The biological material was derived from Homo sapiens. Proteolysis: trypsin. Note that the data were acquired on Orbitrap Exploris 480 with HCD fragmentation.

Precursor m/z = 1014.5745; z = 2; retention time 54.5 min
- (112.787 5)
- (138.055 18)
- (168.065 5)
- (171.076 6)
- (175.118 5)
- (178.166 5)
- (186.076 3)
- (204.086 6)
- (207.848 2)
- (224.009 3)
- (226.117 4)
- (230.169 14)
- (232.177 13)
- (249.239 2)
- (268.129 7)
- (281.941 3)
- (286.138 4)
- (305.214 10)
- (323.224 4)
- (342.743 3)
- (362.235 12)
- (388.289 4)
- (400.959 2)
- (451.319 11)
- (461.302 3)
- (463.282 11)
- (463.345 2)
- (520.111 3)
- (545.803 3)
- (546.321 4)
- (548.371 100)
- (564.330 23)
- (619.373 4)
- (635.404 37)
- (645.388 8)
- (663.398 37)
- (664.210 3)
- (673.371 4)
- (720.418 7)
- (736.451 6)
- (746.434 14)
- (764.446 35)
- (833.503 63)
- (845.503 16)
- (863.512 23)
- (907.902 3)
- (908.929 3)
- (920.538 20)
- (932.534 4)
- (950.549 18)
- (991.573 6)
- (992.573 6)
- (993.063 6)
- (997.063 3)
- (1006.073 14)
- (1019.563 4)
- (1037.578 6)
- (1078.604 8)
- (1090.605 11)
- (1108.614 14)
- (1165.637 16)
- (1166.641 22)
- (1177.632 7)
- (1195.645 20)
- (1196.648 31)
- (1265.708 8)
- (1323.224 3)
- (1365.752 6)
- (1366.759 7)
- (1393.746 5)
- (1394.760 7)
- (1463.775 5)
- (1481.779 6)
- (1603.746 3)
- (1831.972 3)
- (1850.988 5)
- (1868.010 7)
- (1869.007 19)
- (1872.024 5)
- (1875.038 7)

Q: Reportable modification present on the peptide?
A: Yes, as follows: a TMTpro tag on the N-terminus and a TMTpro tag on K15.

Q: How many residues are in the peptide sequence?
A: A total of 15 residues.

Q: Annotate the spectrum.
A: 451.319 is y1+; 548.371 is y2+; 635.404 is y3+; 736.451 is y4+; 833.503 is y5+; 920.538 is y6+; 991.573 is y7+; 1078.604 is y8+; 1165.637 is y9+; 1365.752 is y11+; 362.235 is b1+; 463.282 is b2+; 564.330 is b3+; 663.398 is b4+; 764.446 is b5+; 863.512 is b6+; 950.549 is b7+; 1037.578 is b8+; 1108.614 is b9+; 1195.645 is b10+; 1393.746 is b12+; 546.321 is b3-H2O+; 645.388 is b4-H2O+; 746.434 is b5-H2O+; 845.503 is b6-H2O+; 932.534 is b7-H2O+; 1019.563 is b8-H2O+; 1090.605 is b9-H2O+; 1177.632 is b10-H2O+; 268.129 is internal SPT-H2O; 286.138 is internal SPT; 305.214 is cleaved tag; 992.573 is y7+ M+1; 1166.641 is y9+ M+1; 1366.759 is y11+ M+1; 1394.760 is b12+ M+1

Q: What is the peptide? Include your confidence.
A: (+304.21)-GTTVTVSSASPTSPK(+304.21)
P(correct): 0.99

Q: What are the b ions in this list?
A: b1, b2, b3, b4, b5, b6, b7, b8, b9, b10 and b12.